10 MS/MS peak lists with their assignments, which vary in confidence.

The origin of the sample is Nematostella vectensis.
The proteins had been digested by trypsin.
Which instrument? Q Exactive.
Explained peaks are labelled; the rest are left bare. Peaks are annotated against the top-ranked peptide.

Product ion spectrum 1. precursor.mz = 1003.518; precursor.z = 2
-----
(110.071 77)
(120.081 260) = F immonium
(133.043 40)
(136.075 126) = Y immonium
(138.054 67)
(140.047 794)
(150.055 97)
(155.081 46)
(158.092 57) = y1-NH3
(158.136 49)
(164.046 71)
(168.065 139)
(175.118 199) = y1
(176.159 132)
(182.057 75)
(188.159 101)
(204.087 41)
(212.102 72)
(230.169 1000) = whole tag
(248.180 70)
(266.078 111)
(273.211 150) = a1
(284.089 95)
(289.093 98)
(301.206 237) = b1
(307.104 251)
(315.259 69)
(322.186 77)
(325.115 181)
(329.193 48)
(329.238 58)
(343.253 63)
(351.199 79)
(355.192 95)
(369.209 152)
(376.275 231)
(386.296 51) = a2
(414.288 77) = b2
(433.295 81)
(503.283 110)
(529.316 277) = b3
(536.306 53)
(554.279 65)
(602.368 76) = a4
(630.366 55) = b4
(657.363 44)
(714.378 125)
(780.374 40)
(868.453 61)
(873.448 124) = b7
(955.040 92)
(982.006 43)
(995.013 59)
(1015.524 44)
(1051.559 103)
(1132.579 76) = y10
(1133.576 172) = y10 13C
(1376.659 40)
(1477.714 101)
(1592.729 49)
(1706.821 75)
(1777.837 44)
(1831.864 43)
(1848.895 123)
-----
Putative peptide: [+229.1629]-AIDTAGDYGFTIYGGVR at M+1
Confidence in the match: high
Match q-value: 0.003

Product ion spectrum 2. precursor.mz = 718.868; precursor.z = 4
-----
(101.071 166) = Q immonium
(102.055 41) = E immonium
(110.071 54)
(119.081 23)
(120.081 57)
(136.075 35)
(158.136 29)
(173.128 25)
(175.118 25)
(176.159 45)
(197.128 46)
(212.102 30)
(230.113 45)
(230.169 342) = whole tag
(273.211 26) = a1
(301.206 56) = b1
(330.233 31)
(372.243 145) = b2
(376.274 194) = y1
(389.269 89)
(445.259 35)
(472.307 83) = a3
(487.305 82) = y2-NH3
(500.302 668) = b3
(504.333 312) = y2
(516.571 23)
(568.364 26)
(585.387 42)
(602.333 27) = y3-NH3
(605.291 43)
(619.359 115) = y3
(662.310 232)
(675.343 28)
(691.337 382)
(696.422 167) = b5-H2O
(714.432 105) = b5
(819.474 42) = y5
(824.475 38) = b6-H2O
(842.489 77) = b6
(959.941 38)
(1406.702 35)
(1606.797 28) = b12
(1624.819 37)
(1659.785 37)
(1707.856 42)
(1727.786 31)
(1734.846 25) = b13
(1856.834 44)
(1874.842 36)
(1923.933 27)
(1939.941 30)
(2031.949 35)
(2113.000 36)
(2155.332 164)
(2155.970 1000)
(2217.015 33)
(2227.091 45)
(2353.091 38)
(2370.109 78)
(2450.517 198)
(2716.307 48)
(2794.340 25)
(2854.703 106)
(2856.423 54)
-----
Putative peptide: [+229.1629]-AAQITQLEELNQQMTSSLDQK[+229.1629] plus a potassium ion in place of a proton (+37.956 Da), site not determined
Confidence in the match: high

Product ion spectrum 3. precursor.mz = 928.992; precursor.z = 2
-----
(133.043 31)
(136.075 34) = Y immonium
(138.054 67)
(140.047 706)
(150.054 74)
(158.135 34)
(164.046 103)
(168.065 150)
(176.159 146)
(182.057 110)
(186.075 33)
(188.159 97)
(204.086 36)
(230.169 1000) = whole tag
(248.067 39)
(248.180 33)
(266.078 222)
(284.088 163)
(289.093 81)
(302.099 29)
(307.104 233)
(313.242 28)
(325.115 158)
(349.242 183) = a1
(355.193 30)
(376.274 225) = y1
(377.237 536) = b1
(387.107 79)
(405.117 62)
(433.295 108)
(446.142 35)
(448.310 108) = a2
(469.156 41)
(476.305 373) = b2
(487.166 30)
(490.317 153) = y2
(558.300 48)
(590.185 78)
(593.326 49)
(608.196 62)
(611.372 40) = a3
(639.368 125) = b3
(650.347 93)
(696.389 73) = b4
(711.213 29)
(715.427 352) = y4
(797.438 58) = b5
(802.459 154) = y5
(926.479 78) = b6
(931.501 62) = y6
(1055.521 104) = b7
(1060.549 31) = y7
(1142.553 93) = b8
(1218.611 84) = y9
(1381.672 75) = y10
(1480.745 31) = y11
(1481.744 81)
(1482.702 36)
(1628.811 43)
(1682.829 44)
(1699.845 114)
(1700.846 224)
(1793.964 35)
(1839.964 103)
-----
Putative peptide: [+229.1629]-FVYGTEESPQNK[+229.1629]
Confidence in the match: very high
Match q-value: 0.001

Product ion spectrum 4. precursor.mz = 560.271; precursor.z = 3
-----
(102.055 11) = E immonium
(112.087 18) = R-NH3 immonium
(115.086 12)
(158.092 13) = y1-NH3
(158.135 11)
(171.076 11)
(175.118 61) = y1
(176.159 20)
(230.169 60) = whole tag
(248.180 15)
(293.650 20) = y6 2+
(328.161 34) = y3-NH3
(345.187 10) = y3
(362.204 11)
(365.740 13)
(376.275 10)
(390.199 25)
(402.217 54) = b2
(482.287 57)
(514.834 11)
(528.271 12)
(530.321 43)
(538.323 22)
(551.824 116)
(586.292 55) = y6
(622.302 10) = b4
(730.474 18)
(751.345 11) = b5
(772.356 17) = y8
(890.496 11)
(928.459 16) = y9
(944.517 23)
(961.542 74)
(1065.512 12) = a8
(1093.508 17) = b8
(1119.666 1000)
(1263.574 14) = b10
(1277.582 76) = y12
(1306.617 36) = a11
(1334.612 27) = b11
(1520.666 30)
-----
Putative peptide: [+229.1629]-GDYGERGEP[+15.9949]GAP[+15.9949]GR
Confidence in the match: moderate

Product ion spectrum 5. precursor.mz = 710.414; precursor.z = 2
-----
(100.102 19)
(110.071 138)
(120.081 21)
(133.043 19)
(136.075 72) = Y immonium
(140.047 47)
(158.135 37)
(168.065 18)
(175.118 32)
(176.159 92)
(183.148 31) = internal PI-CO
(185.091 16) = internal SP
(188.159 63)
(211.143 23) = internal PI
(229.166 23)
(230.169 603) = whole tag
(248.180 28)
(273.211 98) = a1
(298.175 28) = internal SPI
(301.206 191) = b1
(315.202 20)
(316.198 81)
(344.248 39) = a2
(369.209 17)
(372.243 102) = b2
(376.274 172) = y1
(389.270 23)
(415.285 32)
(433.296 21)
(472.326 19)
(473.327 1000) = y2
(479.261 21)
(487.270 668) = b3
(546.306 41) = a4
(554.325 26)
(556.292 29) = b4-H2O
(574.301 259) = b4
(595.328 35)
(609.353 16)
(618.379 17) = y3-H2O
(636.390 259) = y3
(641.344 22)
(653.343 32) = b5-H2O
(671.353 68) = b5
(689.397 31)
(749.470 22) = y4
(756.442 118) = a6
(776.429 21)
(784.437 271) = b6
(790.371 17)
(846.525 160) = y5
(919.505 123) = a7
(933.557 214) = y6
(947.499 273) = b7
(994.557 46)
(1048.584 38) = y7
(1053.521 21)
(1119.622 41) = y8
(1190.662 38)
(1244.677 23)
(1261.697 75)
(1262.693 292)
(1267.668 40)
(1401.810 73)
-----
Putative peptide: [+229.1629]-AADSPIYPK[+229.1629]
Confidence in the match: very high
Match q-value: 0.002

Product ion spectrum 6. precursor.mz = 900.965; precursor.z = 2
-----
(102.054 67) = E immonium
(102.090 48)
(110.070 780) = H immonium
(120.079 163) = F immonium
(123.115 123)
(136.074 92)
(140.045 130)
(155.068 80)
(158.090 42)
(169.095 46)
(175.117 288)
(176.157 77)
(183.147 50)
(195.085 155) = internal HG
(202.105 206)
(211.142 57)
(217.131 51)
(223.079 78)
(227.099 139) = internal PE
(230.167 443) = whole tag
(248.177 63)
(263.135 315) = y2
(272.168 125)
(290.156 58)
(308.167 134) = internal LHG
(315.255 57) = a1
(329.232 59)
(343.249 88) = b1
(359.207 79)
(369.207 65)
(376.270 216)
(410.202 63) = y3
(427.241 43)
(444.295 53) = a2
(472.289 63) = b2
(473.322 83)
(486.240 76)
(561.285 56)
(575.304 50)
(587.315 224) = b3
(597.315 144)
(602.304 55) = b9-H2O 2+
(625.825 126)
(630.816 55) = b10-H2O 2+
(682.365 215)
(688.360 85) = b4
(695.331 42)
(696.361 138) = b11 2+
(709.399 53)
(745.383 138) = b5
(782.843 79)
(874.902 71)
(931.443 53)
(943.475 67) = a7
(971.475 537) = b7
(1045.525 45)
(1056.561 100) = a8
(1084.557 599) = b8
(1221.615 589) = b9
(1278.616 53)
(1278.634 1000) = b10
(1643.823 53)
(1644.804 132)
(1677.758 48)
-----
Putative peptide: [+229.1629]-LEDTGPELHGLFPF
Confidence in the match: high
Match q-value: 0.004

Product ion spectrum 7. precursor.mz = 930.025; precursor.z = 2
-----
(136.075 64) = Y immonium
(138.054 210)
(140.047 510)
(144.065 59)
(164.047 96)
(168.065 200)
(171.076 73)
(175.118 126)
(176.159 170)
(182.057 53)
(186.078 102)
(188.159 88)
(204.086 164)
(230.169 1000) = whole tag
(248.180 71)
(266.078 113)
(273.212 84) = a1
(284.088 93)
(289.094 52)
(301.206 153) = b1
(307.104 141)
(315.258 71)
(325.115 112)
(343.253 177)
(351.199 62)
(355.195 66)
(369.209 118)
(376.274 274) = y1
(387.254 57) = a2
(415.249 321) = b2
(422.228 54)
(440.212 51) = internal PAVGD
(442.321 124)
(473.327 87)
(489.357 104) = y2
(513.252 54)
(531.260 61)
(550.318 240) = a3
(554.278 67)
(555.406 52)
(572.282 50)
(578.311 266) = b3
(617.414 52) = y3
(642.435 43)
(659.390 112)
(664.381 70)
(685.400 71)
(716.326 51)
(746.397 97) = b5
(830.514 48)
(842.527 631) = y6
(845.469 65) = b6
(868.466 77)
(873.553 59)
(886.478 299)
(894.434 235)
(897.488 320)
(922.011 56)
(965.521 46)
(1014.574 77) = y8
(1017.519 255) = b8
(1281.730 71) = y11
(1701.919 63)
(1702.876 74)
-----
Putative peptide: [+229.1629]-ANYPAVGDPGAQLK[+229.1629]
Confidence in the match: moderate

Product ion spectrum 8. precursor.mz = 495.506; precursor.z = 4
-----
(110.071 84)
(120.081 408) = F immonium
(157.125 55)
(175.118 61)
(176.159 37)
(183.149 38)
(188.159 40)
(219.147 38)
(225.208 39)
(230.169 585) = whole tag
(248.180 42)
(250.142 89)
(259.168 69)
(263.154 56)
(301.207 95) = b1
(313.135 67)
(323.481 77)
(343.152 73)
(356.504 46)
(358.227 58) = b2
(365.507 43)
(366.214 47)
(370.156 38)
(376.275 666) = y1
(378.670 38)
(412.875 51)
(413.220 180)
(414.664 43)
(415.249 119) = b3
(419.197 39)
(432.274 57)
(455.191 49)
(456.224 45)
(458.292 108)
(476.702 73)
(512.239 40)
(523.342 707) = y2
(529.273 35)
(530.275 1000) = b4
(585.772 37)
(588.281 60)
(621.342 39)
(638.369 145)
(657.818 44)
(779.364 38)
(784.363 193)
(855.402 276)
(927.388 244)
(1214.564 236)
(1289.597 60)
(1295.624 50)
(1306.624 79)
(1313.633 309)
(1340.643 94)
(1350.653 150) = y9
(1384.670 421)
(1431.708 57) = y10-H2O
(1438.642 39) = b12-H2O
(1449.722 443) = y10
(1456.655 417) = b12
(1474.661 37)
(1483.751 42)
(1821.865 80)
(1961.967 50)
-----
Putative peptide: [+229.1629]-AGGDVNNTVFVDFK[+229.1629] with a potassium ion in place of a proton (+37.956 Da) (unlocalised)
Confidence in the match: high

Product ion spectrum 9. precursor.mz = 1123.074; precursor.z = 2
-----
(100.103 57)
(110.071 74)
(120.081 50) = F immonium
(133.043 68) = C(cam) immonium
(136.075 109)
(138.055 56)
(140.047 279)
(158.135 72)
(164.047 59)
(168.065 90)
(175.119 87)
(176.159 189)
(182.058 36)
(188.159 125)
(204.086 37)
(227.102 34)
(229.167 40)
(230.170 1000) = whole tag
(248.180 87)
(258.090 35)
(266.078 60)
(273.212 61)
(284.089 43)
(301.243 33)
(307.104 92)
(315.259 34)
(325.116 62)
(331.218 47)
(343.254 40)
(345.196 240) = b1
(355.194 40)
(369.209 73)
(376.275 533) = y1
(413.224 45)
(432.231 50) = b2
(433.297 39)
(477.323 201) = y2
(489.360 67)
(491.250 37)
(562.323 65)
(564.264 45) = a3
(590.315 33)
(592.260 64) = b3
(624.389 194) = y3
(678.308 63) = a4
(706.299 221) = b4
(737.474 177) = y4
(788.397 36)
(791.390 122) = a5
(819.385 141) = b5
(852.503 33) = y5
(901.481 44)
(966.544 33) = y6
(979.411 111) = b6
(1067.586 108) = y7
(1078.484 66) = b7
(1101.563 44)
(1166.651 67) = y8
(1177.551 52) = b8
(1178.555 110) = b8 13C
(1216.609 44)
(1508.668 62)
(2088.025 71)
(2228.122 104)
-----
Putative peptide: [+229.1629]-DSC[+57.0215]NIC[+57.0215]VVTNDIFTK[+229.1629] at M+1
Confidence in the match: very high
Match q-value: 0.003

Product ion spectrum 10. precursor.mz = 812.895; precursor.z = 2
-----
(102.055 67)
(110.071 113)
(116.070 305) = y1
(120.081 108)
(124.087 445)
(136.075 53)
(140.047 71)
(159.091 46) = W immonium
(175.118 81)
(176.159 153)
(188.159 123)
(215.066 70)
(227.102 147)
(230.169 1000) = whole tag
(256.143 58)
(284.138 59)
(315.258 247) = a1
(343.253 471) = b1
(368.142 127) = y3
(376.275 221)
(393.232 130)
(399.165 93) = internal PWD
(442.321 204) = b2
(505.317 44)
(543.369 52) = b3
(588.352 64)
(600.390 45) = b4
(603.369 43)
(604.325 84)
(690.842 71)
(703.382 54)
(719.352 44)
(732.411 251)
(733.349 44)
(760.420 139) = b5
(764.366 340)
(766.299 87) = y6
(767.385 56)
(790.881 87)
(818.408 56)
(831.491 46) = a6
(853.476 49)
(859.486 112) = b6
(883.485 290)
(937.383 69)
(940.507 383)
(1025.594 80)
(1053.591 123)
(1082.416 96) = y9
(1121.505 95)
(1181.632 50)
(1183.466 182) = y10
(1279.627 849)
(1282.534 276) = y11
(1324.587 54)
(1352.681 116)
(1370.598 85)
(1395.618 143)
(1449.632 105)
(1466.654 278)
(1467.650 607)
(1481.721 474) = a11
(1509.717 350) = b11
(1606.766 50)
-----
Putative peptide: [+229.1629]-LVTGC[+57.0215]VPWDTEP plus a sodium ion in place of a proton (+21.982 Da), site not determined
Confidence in the match: high